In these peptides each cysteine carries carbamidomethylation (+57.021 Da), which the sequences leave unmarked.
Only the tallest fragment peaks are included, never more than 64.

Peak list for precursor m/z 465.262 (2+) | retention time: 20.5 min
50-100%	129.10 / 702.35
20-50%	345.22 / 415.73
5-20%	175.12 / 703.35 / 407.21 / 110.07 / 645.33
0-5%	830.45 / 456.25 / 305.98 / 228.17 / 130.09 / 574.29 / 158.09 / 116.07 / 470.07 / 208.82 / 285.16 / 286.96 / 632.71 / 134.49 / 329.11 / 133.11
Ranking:
- VKGANDGIR, confident
PTMs: none
Chemical formula: C38H68N14O13
Backbone bonds with an ion: 6 of 8
Residues whose order the peaks leave open: N5-D6, G7-I8
Peak identities:
| m/z | ion |
|---|---|
| 175.12 | y1 |
| 345.22 | y3 |
| 574.29 | y5 |
| 645.33 | y6 |
| 702.35 | y7 |
| 830.45 | y8 |
| 415.73 | y8(2+) |
| 228.17 | b2 |
| 158.09 | y1-NH3 |
| 407.21 | y8-NH3(2+) |
| 456.25 | p-H2O(2+) |

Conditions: The sample was sourced from Homo sapiens. Experimental condition: run type: fraction series; material: kidney cortex biopsy, pooled; fraction: gel slice 05. Peptides were produced with trypsin as the protease. Source instrument: Q Exactive HF.